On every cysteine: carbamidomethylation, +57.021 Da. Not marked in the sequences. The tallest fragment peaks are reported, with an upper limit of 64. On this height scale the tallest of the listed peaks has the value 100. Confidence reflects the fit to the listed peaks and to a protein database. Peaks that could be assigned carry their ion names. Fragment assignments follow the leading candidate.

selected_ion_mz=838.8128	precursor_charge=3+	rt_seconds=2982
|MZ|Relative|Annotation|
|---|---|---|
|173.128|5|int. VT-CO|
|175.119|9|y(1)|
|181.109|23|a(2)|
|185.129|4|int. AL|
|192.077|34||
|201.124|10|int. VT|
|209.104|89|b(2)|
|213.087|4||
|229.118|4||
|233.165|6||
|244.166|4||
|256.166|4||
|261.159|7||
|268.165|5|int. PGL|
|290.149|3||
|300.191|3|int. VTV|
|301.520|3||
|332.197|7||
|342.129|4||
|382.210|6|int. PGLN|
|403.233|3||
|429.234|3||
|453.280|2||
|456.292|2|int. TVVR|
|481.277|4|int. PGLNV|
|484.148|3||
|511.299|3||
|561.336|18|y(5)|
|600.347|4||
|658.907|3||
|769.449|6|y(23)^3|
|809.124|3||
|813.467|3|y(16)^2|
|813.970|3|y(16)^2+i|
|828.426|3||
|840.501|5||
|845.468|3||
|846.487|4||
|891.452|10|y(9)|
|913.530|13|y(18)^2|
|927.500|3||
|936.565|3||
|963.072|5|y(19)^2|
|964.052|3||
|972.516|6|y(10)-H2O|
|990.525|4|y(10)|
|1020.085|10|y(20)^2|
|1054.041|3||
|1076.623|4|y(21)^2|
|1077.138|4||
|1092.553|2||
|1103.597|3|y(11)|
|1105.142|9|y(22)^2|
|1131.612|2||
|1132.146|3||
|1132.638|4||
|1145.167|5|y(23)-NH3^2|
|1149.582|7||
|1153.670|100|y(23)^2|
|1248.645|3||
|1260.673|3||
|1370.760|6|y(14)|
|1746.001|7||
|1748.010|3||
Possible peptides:
1) AHPGLNVTVVRPAVLVGGTDTALTR (0.99)
PTMs: none
Chemical formula: C110H188N34O33
Matched intensity: 68%
Stretches of unproven order: A1-H2, T8-V9, V10-R11, P12-V14, G17-D20, T21-T24

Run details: The biological material was derived from Streptomyces peucetius subsp. caesius. For digestion, trypsin was used. The measurements used Q Exactive HF as the mass spectrometer and HCD for fragmentation.